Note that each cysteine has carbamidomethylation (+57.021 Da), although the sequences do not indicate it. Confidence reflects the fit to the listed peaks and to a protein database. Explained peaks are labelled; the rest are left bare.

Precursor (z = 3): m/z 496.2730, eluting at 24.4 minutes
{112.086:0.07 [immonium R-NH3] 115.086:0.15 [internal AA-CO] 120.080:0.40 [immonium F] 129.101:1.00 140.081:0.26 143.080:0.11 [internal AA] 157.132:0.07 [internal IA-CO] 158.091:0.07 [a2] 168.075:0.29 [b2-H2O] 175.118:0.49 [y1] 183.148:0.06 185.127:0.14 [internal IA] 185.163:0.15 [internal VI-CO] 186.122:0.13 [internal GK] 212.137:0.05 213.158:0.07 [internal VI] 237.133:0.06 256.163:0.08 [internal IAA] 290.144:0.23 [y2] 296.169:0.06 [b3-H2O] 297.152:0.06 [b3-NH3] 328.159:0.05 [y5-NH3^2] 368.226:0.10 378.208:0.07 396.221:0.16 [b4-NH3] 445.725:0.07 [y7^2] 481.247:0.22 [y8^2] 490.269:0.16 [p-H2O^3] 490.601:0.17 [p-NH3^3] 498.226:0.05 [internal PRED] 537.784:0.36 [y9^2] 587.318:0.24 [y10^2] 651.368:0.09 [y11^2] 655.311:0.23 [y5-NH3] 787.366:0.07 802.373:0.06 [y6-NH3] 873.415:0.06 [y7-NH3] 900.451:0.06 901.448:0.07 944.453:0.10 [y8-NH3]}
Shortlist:
1. QGKVIAAFPREDR 0.99
Modified residues: none
Elemental formula: C65H107N21O19
Mass error: -5.4 ppm
Explained intensity: 72%
Bonds covered: 7 of 12
Protein match: Large ribosomal subunit protein uL24 (rplX, Q9L0C9)
Position in protein: 20-32
Organism: Streptomyces coelicolor
Measured neutral mass: 1485.797 Da
Order not shown by the fragments: Q1-G2, A7-E11

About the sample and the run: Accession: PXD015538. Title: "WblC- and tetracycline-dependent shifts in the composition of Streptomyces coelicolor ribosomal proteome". Taxon: Streptomyces coelicolor A3(2). The study tests whether the antibiotic-responsive transcription factor WblC (WhiB7) changes the protein composition of ribosomes during tetracycline stress in Streptomyces coelicolor. 70S ribosome fractions from untreated wild type, tetracycline-treated wild type and tetracycline-treated ΔwblC cells were compared by label-free quantitative proteomics. Sample conditions: strain: A3(2); material: 70S ribosome fraction; genotype: wblC deletion mutant; treatment: tetracycline; dose: 0.25 µg/ml; time: 2 h. Digested with trypsin. Recorded with HCD fragmentation (instrument: Q Exactive).